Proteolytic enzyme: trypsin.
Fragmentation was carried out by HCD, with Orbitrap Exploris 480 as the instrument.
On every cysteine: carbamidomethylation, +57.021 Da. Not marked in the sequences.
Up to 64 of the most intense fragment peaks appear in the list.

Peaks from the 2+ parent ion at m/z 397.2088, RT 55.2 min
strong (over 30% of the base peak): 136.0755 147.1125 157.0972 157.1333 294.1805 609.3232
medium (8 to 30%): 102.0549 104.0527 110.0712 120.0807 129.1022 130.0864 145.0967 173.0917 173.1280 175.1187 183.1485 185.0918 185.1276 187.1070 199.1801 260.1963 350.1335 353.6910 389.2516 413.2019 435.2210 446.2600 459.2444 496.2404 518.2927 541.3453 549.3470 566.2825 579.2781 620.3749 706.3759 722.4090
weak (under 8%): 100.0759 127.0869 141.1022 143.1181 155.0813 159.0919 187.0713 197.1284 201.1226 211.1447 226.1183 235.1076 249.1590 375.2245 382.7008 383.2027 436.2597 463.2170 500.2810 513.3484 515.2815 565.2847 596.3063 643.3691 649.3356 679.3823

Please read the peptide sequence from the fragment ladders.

The precursor appears at m/z 397.2088 with charge 2+; its neutral mass is 792.403 Da.

y series read C-terminus first; origin at water plus a proton (19.018):
y1 147.1125: +128.0947 = K
y2 294.1805: +147.0680 = F
y4 496.2404: +202.0599 = a gap, perhaps A + M, or D + S
y5 609.3232: +113.0828 = L/I
y6 706.3759: +97.0527 = P
MH+ minus the last y ion: 87.03 = S

Sequence with mass gaps: SPL{202.0599}FK. Mass does not tell L from I, so L stands for either.

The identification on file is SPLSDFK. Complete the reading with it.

Gap 202.0599 -> SD (202.059)
The peptide's calculated mass is 792.402 Da.

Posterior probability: 98%
Marked peaks: 120.0807 -> immonium F, 129.1022 -> y1-H2O, 130.0864 -> y1-NH3, 147.1125 -> y1, 157.0972 -> a2, 185.0918 -> b2, 294.1805 -> y2, 350.1335 -> int. SDF, 353.6910 -> y6^2+, 413.2019 -> int. PLSD, 463.2170 -> int. LSDF, 496.2404 -> y4, 609.3232 -> y5, 706.3759 -> y6